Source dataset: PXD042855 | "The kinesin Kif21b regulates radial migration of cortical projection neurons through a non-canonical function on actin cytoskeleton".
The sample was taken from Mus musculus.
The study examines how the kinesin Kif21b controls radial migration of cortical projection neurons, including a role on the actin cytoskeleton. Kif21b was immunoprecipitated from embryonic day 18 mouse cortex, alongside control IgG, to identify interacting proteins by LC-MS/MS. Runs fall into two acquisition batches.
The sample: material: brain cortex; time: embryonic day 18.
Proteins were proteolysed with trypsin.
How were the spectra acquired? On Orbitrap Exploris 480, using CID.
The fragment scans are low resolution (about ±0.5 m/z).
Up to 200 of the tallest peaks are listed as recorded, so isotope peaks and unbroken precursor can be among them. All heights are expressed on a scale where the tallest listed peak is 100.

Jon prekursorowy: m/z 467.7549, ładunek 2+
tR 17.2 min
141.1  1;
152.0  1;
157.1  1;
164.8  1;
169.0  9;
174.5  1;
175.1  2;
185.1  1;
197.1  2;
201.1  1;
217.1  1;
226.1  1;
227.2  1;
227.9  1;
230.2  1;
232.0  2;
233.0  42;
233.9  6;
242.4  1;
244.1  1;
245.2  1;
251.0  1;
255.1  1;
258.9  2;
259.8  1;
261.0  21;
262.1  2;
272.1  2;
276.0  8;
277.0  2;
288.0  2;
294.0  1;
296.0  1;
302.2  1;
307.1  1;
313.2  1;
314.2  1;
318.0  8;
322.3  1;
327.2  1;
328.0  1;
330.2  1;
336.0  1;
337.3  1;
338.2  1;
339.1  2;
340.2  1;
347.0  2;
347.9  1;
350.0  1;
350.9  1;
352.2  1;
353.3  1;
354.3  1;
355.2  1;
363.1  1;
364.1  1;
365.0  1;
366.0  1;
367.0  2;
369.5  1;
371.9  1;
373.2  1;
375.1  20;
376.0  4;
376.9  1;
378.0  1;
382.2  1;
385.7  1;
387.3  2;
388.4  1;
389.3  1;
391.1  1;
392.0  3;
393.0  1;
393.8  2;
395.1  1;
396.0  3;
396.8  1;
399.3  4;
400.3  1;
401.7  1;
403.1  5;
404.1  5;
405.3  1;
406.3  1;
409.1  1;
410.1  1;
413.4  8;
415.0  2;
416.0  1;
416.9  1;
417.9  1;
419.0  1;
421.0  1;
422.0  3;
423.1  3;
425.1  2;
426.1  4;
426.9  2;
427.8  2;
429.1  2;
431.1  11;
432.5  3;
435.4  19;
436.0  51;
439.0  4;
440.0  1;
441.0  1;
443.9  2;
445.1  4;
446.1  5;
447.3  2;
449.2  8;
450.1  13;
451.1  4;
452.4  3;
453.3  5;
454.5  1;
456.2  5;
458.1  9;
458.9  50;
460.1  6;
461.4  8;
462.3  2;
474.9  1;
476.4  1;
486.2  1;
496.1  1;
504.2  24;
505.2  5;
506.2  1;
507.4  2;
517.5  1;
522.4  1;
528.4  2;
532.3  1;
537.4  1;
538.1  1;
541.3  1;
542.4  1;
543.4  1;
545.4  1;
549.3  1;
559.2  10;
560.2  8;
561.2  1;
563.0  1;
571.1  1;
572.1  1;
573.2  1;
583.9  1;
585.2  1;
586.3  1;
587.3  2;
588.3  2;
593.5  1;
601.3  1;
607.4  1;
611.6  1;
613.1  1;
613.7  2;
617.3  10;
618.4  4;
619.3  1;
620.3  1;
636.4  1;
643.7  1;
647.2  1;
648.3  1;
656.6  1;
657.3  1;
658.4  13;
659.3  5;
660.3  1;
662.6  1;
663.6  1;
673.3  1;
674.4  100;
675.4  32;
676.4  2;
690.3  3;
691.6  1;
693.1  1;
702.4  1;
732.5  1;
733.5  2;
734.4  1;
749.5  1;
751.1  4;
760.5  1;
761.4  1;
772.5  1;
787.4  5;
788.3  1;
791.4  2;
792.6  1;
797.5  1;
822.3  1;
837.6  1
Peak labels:
mz,ion
175.1,y1
288.0,y2
375.1,y3
504.2,y4
617.3,y5
674.4,y6
787.4,y7
261.0,b2
318.0,b3
431.1,b4
560.2,b5
233.0,a2
458.9,precursor-H2O^2
376.0,y3+i
505.2,y4+i
561.2,b5+i
618.4,y5+i
675.4,y6+i
788.3,y7+i
Rank 1: M[Oxidation]IGLESLR, probability 0.99
Formula: C39H71N11O13S
Calculated monoisotopic mass: 933.4954 Da
Error: -0.1 ppm
Intensity explained: 47%
Backbone bonds with an ion: 7 of 7
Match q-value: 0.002
Taxon: Mus musculus